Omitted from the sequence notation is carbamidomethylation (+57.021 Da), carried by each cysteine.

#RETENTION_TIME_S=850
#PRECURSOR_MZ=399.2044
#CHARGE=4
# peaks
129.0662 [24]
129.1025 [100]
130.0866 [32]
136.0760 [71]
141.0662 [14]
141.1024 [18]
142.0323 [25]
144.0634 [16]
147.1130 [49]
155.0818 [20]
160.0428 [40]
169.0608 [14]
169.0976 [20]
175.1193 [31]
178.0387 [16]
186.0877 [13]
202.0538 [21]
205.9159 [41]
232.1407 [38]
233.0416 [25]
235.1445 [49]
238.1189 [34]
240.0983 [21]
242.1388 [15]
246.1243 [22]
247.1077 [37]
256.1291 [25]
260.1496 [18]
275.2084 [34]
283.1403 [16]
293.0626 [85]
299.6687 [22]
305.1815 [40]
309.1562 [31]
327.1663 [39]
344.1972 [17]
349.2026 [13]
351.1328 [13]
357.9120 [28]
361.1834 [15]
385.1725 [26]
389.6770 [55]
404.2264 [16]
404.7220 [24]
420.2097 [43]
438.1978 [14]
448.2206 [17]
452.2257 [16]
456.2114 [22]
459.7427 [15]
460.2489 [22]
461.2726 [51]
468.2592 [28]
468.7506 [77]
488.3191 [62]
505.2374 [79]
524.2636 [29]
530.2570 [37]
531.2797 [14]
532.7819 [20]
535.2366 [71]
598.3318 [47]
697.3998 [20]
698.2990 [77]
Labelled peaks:
y1-H2O 129.1025
y1-NH3 130.0866
a2 141.1024
y1 147.1130
b2 169.0976
int PGT-H2O 238.1189
int PGT 256.1291
y2 275.2084
y5^2 299.6687
b4-H2O 309.1562
b4 327.1663
y6^2 349.2026
int PGTE 385.1725
y7-H2O^2 404.2264
y7-NH3^2 404.7220
b5-H2O 438.1978
int HGEK 452.2257
b5 456.2114
y4 461.2726
y8-H2O^2 468.2592
y8-NH3^2 468.7506
y9-NH3^2 532.7819
y5 598.3318
y6 697.3998
Match: APGTEGQQQVHGEKK (near certain, 99%)
PTMs: none | Elemental formula: C66H108N22O24 | Theoretical neutral mass: 1592.7907 Da | Explained intensity: 37% | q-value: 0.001 | Stretches of unproven order: A1-P2, G3-T4, G6-Q9, G12-E13

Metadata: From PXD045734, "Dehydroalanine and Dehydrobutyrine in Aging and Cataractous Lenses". The material is from Homo sapiens. Sample details: material: lens fiber cells; extract: urea-insoluble fraction. Digestion protease: trypsin. Recorded with HCD fragmentation (instrument: Q Exactive).